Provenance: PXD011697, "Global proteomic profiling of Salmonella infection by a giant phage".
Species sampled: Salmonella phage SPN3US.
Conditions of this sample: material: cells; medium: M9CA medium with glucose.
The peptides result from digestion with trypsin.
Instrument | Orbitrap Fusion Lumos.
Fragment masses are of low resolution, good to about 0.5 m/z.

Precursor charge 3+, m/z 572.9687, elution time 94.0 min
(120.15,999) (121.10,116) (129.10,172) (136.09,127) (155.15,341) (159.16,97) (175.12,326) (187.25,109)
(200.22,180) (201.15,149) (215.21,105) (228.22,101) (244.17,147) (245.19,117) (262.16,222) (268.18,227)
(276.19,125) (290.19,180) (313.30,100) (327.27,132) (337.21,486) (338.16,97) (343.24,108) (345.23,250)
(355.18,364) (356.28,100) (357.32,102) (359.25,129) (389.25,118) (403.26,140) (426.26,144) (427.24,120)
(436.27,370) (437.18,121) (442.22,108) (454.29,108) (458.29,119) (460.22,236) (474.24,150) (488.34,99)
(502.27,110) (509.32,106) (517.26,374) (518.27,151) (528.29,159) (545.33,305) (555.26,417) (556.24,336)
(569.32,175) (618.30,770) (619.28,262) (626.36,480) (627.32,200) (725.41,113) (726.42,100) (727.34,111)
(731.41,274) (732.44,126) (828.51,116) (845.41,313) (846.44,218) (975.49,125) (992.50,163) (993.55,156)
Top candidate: (+26.02)-AGLSVDGVFNLTNIDR
Confidence: 0.90
Modified residues: an acetaldehyde adduct on the N-terminus
Monoisotopic mass: 1715.8842 Da
Intensity explained: 58%
Order not fixed by the main ion series: A1-G2
Peaks accounted for: 120.15 immonium F | 618.30 y5+ | 337.21 b4-H2O+ | 626.36 b7+ | 517.26 y4+ | 436.27 b5-H2O+ | 355.18 b4+ | 155.15 b2+ | 175.12 y1+ | 845.41 y7+ | 731.41 y6+ | 619.28 y5+ M+1 | 268.18 b3+ | 846.44 y7+ M+1 | 627.32 b7+ M+1 | 290.19 y2+ | 569.32 b6+ | 992.50 y8+ | 518.27 y4+ M+1 | 426.26 a5+ | 403.26 y3+ | 732.44 y6+ M+1 | 975.49 y8-NH3+ | 437.18 b5-H2O+ M+1 | 725.41 b8+ or y13++ | 454.29 b5+ | 356.28 b4+ M+1